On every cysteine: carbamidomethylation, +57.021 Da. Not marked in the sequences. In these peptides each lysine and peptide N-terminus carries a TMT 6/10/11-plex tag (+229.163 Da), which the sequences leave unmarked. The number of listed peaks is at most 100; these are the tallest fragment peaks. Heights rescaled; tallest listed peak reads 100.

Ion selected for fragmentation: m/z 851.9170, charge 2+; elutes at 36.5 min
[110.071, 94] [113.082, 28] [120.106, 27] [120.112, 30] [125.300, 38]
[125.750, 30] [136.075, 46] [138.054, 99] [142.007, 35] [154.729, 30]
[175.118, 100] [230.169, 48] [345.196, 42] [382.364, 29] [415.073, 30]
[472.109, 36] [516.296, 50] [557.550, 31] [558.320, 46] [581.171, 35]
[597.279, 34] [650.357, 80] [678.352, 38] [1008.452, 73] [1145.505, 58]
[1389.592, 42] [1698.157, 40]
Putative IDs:
  DGRHPQGEQMYR (probable, 90%)
Modified residues: only the fixed ones
Formula: C68[13C]4H112N23[15N]O22S
Share of listed intensity explained: 46%
Bond coverage: 5 of 11
Protein: Plectin (PLEC, Q15149)
Residues: 598-609
Species: Homo sapiens
Measured neutral mass: 1701.819 Da
Labelled peaks:
110.071	imm. H
136.075	imm. Y
175.118	y1+
230.169	cleaved tag
345.196	b1+
558.320	b3+
597.279	y4+
678.352	b4-NH3+
1008.452	y8+
1145.505	y9+

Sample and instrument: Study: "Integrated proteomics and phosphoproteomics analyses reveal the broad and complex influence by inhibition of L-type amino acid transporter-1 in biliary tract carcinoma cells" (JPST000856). Organism(s): Homo sapiens. The sample: strain: KKU-100; material: biliary tract cancer cells; extract: whole proteome. Proteolysis was carried out with trypsin. Note that the instrument was Q Exactive.